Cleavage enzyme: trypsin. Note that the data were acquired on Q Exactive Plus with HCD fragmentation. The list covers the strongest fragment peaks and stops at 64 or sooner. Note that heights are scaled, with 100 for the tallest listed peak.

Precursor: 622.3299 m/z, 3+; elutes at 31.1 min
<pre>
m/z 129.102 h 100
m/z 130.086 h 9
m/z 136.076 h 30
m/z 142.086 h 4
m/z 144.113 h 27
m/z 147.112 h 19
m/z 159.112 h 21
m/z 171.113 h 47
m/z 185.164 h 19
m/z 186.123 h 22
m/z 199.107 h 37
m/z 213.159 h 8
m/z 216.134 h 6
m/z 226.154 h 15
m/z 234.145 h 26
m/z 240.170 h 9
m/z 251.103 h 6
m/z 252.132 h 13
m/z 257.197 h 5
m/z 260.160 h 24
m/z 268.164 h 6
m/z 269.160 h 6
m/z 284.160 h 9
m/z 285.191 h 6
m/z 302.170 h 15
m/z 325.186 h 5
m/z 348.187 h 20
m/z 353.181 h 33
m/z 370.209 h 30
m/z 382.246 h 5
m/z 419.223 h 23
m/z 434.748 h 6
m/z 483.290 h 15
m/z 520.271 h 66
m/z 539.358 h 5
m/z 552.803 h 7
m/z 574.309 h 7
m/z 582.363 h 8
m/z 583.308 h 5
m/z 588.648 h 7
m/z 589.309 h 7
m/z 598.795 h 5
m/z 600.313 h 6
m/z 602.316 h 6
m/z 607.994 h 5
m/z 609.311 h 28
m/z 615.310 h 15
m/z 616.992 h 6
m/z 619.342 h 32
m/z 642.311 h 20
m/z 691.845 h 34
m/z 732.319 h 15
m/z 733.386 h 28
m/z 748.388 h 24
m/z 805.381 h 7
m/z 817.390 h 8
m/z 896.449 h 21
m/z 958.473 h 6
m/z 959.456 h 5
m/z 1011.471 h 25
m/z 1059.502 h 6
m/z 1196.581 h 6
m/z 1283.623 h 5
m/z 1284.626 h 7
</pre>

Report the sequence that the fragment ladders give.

Precursor m/z 622.3299, charge 3+, neutral mass 1863.968 Da.

With water plus a proton (19.018) as the starting point, the y ladder from the C-terminus reads:
y1 147.112: +128.094 = K
y2 234.145: +87.033 = S
y3 348.187: +114.042 = N
y4 419.223: +71.036 = A
y5 520.271: +101.048 = T
y6 619.342: +99.071 = V
y7 733.386: +114.044 = N
y8 896.449: +163.063 = Y
y9 1011.471: +115.022 = D
y11 1196.581: +185.110 = a gap that could be G + K
y12 1283.623: +87.042 = S
Last y ion to MH+: 581.35 = a gap, not read here

b ions, from the N-terminus, starting at a proton (1.007):
b2 199.107: +198.100 = a gap that could be P + T
b3 370.209: +171.102 = K(+43.01)
b4 483.290: +113.081 = L/I
b5 582.363: +99.073 = V

These steps get as far as [198.100]K[+43.0058]LVS[185.110]DYNVTANSK, leaving the gaps open. L stands for leucine or isoleucine, which have the same mass.

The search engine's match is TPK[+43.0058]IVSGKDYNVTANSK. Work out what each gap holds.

Gap 198.100 -> TP (198.100)
Gap 185.110 -> GK (185.116)
Total: 1863.969 Da calculated, 1863.968 Da from the precursor.

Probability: 90%
What each peak is: [(129.102, "y1-18"), (130.086, "y1-17"), (136.076, "Y immonium"), (147.112, "y1"), (171.113, "a2"), (185.164, "int IV-28"), (186.123, "int GK"), (199.107, "b2"), (213.159, "int IV"), (216.134, "y2-18"), (234.145, "y2"), (257.197, "int K[+43.0058]I-28"), (269.160, "int PK[+43.0058]"), (285.191, "int K[+43.0058]I"), (348.187, "y3"), (353.181, "b3-17"), (370.209, "b3"), (382.246, "int PK[+43.0058]I"), (419.223, "y4"), (483.290, "b4"), (520.271, "y5"), (582.363, "b5"), (588.648, "y16^3+"), (598.795, "y11^2+"), (602.316, "y6-17"), (615.310, "b11-17^2+"), (619.342, "y6"), (642.311, "y12^2+"), (691.845, "y13^2+"), (733.386, "y7"), (748.388, "y14^2+"), (896.449, "y8"), (1011.471, "y9"), (1196.581, "y11"), (1283.623, "y12"), (1284.626, "y12 iso1")]